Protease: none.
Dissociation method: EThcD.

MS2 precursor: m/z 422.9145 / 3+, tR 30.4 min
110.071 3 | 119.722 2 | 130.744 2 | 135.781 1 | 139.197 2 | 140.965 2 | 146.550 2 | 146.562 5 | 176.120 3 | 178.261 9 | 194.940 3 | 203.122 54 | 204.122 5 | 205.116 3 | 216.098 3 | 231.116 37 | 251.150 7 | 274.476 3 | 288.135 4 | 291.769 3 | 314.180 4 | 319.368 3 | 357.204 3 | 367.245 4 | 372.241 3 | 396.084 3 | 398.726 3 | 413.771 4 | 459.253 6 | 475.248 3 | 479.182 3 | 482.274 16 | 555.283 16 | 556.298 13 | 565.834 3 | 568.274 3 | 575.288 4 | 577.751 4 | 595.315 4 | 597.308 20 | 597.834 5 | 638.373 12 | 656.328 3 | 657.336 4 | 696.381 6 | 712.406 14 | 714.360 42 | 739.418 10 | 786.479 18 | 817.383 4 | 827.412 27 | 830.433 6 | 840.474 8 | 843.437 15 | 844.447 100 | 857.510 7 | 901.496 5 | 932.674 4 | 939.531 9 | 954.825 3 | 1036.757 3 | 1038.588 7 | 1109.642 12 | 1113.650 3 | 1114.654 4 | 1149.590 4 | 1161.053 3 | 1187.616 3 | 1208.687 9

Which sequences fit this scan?
HLVDRTTVVAR, probability 0.99

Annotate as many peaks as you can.
786.479 -> z7, 482.274 -> c4, 1109.642 -> c10, 638.373 -> c5, 739.418 -> c6, 939.531 -> c8, 840.474 -> c7, 251.150 -> b2, 901.496 -> z8, 367.245 -> c3, 1114.654 -> z10+H, 1113.650 -> z10, 110.071 -> immonium H

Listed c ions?
c3, c4, c5, c6, c7, c8 and c10.